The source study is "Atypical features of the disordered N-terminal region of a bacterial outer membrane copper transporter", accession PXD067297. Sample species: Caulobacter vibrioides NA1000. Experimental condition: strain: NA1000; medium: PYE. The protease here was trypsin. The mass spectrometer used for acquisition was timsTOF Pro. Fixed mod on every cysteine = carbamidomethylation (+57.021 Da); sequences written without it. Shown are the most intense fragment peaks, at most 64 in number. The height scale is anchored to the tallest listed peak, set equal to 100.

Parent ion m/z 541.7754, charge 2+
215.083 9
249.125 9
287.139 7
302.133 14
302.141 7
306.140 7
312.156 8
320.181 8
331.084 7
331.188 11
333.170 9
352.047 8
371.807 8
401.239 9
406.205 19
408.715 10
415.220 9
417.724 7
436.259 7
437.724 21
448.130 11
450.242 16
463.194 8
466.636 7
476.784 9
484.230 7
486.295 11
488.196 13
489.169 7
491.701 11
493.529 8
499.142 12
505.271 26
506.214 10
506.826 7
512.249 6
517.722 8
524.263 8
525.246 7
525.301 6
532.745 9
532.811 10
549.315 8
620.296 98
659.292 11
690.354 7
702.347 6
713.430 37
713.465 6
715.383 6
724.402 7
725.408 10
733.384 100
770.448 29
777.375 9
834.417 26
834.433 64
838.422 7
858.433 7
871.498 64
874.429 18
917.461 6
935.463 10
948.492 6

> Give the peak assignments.
249.125: b2
302.133: internal DVS
302.141: y3-17
406.205: y4
408.715: y8-18^2
415.220: internal IDVS
417.724: y8^2
505.271: y5
620.296: y6
715.383: y7-18
733.384: y7
834.433: y8
917.461: y9-18
935.463: y9

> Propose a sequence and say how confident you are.
FTTIDVSSGR [99%]

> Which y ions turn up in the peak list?
y4, y5, y6, y7, y8 and y9.